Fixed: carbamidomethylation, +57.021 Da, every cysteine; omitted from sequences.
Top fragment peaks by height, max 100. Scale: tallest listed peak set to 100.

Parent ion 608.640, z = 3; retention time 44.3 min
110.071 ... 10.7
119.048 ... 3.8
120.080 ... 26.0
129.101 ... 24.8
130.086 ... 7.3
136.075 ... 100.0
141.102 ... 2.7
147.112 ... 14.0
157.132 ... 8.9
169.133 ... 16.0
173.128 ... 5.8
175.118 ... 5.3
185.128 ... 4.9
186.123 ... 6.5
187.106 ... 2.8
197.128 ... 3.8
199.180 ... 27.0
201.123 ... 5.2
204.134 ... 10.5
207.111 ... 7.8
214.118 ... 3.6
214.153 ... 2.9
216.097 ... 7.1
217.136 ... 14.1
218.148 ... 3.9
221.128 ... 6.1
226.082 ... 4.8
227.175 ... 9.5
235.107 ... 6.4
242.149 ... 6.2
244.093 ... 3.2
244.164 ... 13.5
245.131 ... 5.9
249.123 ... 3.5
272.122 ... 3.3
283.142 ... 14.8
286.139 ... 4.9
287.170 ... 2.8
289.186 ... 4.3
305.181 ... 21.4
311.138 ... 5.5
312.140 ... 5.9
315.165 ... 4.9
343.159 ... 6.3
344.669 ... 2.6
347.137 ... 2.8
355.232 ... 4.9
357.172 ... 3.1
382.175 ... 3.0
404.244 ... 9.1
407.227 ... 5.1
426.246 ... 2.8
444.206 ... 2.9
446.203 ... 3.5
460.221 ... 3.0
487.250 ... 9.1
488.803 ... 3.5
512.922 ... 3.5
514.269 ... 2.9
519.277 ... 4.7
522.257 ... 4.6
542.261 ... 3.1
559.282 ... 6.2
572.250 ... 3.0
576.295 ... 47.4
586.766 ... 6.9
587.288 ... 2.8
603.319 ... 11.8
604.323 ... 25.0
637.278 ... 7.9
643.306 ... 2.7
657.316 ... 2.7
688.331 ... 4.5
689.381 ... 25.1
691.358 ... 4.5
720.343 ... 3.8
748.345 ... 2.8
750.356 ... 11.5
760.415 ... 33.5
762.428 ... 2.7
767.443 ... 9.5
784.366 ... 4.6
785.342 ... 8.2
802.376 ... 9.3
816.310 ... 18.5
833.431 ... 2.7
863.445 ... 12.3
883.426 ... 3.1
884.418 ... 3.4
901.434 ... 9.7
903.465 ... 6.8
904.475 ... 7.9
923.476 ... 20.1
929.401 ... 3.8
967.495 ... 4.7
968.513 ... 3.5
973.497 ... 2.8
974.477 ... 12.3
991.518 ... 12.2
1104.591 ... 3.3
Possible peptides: {"LMTNVENVYAIGDVTGK": "99%"}
Formula: C79H130N20O27S
Explained intensity: 56%
Ions assigned: 136.075 = immonium Y, 576.295 = y6, 760.415 = y8, 689.381 = y7, 129.101 = y1-H2O, 305.181 = y3, 923.476 = y9, 217.136 = a2, 147.112 = y1, 204.134 = y2, 901.434 = b8, 802.376 = b7, 404.244 = y4, 157.132 = internal AI-CO, 785.342 = b7-NH3, 207.111 = internal YA-CO, 130.086 = y1-NH3, 216.097 = internal TN, 186.123 = y2-H2O, 235.107 = internal YA, 343.159 = internal NVE, 242.149 = internal AIG, 559.282 = b5, 245.131 = b2, 173.128 = internal VT-CO, 201.123 = internal VT, 315.165 = internal TNV, 185.128 = internal AI, 286.139 = internal IGD, 226.082 = internal EN-H2O, 519.277 = y5, 784.366 = b7-H2O, 688.331 = b6, 214.118 = internal NV, 446.203 = internal MTNV, 884.418 = b8-NH3, 272.122 = internal GDV, 244.093 = internal EN, 542.261 = b5-NH3, 357.172 = internal AIGD, 883.426 = b8-H2O, 460.221 = b4, 444.206 = internal TNVE, 347.137 = internal MTN, 187.106 = y2-NH3, 287.170 = y3-H2O
Probably co-isolated: IIQLLDDYPK [z=2] - 227.175 = b2, 244.164 = y2, 355.232 = b3, 407.227 = y3, 522.257 = y4, 637.278 = y5, 863.445 = y7, 1104.591 = y9

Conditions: Proteins were proteolysed with trypsin. MS instrument: Orbitrap Exploris 480 | fragmentation: HCD.